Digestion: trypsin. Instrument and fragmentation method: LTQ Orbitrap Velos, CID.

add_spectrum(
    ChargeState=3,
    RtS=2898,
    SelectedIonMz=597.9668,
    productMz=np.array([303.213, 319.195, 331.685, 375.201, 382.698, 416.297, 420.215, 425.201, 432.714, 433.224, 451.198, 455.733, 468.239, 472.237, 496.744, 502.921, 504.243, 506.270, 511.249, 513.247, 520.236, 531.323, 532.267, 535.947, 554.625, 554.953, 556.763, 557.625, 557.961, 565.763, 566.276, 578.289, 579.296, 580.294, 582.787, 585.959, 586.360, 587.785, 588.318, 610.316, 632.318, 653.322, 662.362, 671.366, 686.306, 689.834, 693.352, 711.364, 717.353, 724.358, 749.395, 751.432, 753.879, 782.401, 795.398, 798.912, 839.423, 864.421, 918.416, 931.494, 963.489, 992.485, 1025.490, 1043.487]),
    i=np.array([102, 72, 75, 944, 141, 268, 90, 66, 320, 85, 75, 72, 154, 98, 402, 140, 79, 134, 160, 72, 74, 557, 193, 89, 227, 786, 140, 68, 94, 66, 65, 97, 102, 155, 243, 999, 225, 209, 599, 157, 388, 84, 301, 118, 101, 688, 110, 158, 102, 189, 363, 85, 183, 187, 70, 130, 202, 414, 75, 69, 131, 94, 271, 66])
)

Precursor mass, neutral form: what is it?
It is 1790.879 Da, since (m/z − 1.00728) × 3 gives that value.

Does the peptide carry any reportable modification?
The answer is yes: deamidation on N5 and deamidation on N11.

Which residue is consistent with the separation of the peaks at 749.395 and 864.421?
Spacing 115.026 -> asparagine (N) with deamidation, residue mass 115.027.

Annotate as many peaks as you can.
- y2, 303.213
- y3, 416.297
- y4, 531.323
- y5, 662.362
- y5²⁺, 331.685
- y6, 749.395
- y6²⁺, 375.201
- y7, 864.421
- y7²⁺, 432.714
- y8²⁺, 468.239
- y9, 992.485
- y9²⁺, 496.744
- y10²⁺, 532.267
- y11²⁺, 582.787
- y12²⁺, 632.318
- y13²⁺, 689.834
- y14²⁺, 753.879
- y14³⁺, 502.921
- y15³⁺, 535.947
- y16³⁺, 554.953
- b11, 1043.487
- b12²⁺, 565.763
- b5-H2O, 511.249
- b6-H2O, 610.316
- b7-H2O, 711.364
- b8-H2O, 782.401
- b9-H2O, 839.423
- b9-H2O²⁺, 420.215
- b10-H2O²⁺, 455.733
- b11-H2O, 1025.490
- b11-H2O²⁺, 513.247
- b12-H2O²⁺, 556.763

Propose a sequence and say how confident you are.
{"EGVKN[+0.9840]VTAGAN[+0.9840]SMDIKR": "99%"}